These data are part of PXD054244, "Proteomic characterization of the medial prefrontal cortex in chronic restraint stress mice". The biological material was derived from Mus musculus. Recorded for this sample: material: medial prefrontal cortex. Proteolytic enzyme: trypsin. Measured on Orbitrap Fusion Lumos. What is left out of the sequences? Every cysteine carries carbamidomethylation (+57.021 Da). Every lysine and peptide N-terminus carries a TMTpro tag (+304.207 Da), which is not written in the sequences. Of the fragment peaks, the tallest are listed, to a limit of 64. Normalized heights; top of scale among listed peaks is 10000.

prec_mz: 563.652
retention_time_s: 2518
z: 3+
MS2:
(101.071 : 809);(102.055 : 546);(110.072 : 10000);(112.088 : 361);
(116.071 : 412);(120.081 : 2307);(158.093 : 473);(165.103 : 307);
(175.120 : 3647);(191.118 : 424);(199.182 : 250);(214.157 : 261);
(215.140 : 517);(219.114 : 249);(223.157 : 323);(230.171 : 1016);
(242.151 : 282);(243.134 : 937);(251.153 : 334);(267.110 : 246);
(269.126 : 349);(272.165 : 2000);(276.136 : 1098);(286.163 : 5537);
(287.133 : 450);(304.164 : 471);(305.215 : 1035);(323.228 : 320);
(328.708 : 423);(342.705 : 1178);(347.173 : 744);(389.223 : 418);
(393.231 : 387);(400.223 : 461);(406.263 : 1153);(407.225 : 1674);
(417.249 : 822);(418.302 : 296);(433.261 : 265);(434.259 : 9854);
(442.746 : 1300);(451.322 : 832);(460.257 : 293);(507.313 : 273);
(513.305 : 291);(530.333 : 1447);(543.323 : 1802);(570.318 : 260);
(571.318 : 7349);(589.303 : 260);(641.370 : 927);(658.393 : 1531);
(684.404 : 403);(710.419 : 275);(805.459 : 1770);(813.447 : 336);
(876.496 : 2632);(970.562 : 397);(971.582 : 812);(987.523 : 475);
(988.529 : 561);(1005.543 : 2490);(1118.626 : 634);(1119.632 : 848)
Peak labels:
175.12 y1 +R
304.16 y2 +E
417.25 y3 +L
530.33 y4 +L
658.39 y5 +Q
805.46 y6 +F
876.50 y7 +A
1005.54 y8 +E
1118.63 y9 +L
434.26 b1 +E
571.32 b2 +H
286.16 b2++
684.40 b3 +L
342.71 b3++
813.45 b4 +E
407.23 b4++
442.75 b5++ +A
158.09 y1-NH3
287.13 y2-NH3
400.22 y3-NH3
513.31 y4-NH3
641.37 y5-NH3
987.52 y8-H2O
406.26 a1
543.32 a2
191.12 int AF-CO
214.16 int QL-CO
215.14 int LE-CO
219.11 int AF
223.16 int HL-CO
242.15 int QL
243.13 int LE
251.15 int HL
276.14 int FQ
347.17 int AFQ
389.22 int FQL
460.26 int AFQL
101.07 imm. Q
102.06 imm. E
110.07 imm. H
112.09 imm. R-NH3
120.08 imm. F
305.22 tag ion
988.53 y8-H2O M+1
1119.63 y9 M+1
Suggested sequence: EHLEAFQLLER (99%)
Chemical formula: C70[13C]7H122N18[15N]2O22 | Matched intensity: 88% | Cleavages seen: 10 of 10 | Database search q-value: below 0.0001 | Taxon: Mus musculus | Measured neutral mass: 1687.934 Da | Stretches of unproven order: none